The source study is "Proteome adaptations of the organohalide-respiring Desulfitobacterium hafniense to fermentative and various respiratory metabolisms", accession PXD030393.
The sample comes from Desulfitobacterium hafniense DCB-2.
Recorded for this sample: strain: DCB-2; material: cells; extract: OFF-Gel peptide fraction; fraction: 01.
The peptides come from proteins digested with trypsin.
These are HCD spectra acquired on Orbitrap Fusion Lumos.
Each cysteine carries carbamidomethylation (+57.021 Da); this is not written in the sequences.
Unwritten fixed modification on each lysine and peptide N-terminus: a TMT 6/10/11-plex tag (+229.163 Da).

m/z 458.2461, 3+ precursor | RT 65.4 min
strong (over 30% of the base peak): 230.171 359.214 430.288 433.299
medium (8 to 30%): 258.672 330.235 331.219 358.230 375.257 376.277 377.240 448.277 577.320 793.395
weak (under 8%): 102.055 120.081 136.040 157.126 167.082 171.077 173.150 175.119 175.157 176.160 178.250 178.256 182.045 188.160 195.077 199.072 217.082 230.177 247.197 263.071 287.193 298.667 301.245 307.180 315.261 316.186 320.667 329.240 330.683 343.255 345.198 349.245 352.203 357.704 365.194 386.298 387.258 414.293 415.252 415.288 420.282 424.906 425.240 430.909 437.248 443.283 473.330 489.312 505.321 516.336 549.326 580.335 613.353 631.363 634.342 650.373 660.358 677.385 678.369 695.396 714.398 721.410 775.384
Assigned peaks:
y1 +K 376.277
y2 +G 433.299
y3 +M[Oxidation] 580.335
b1 +F 377.240
b2 +A 448.277
b3 +E 577.320
b4 +T 678.369
b5 +D 793.395
y2-H2O 415.288
y3-CH4SO 516.336
y4-CH4SO 631.363
b4-H2O 660.358
b5-H2O 775.384
a1 349.245
a2 420.282
a3 549.326
a4 650.373
immonium E 102.055
immonium F 120.081
whole tag 230.171
Ranked matches:
#1 FAETDM[Oxidation]GK (prob. 99%)
Molecular formula: C54[13C]8H99N11[15N]2O19S; Theoretical neutral mass: 1371.7110 Da; Precursor error: +4.0 ppm; Explained intensity: 39%; Backbone bonds with an ion: 7 of 7; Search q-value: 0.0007; Residues whose order the peaks leave open: none